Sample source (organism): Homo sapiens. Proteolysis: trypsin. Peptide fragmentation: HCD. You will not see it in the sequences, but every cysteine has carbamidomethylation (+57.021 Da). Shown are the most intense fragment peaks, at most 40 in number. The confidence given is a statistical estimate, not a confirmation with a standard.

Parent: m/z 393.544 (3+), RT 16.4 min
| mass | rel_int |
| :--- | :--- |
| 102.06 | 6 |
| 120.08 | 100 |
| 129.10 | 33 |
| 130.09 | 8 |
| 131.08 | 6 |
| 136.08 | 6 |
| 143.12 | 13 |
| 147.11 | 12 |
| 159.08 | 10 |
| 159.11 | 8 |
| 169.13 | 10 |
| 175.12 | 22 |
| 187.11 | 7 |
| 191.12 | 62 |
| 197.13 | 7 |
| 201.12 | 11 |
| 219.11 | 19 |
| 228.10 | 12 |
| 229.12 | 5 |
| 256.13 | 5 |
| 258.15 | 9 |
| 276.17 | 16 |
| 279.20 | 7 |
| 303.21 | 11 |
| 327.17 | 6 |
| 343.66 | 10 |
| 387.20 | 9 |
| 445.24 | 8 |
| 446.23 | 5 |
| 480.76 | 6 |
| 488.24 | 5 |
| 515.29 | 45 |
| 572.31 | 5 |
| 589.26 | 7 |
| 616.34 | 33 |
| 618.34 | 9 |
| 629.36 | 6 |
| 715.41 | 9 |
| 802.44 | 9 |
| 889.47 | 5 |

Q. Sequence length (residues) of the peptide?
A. Residues: 11.

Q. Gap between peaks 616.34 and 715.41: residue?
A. The separation is 99.07, consistent with valine (V) at residue mass 99.07.

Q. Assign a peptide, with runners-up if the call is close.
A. {"AFASSVTPDRK": "99%"}

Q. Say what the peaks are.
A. 120.08 -> immonium F; 191.12 -> a2; 515.29 -> y4; 616.34 -> y5; 129.10 -> y1-H2O; 219.11 -> b2; 147.11 -> y1; 201.12 -> int. VT; 303.21 -> y2; 159.08 -> int. AS; 802.44 -> y7; 258.15 -> y4^2+; 715.41 -> y6; 159.11 -> int. SV-CO; 130.09 -> y1-NH3; 445.24 -> y8^2+; 187.11 -> int. SV; 131.08 -> int. AS-CO; 480.76 -> y9^2+; 889.47 -> y8

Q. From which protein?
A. Dynein axonemal heavy chain 7 (DNAH7, Q8WXX0), residues 1677 to 1687.